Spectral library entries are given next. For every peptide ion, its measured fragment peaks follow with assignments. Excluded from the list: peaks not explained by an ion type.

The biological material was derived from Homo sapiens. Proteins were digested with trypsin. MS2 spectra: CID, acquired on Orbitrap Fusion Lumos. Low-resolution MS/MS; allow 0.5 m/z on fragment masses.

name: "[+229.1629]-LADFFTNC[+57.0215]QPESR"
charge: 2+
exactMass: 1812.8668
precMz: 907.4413
mz_array: [315.29, 343.30, 414.30, 471.29, 488.32, 529.38, 634.40, 676.43, 776.44, 823.58, 898.75, 924.57, 991.49, 1038.68, 1138.52, 1198.59, 1268.55, 1285.63, 1286.58, 1326.72, 1400.67, 1471.70, 1552.76]
intensity_array: [5, 10, 11, 6, 11, 72, 6, 14, 17, 14, 23, 7, 17, 7, 13, 8, 5, 100, 10, 30, 20, 34, 21]
assignment: ["a1", "b1", "b2", "y4-NH3", "y4", "b3", "y10-H2O++", "b4", "y6", "b5", "precursor-H2O++", "b6", "y8", "b7", "y9", "b8", "y10-NH3", "y10", "y10 isotope", "b9", "y11", "y12", "b11"]
Estimated probability: 99%

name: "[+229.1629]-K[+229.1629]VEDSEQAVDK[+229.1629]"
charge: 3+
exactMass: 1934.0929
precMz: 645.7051
mz_array: [376.30, 408.33, 465.86, 491.34, 509.33, 573.92, 590.43, 637.90, 639.95, 661.46, 673.52, 722.99, 780.53, 789.50, 930.66, 1005.64, 1146.72]
intensity_array: [44, 11, 100, 35, 8, 39, 33, 37, 27, 22, 60, 31, 48, 13, 5, 29, 6]
assignment: ["y1", "b3++", "b4++", "y2", "b5++", "b6++", "y3", "b7++", "precursor-H2O+++", "y4", "b8++", "b9++", "b10++", "y5", "b4", "y7", "b6"]
Estimated probability: 99%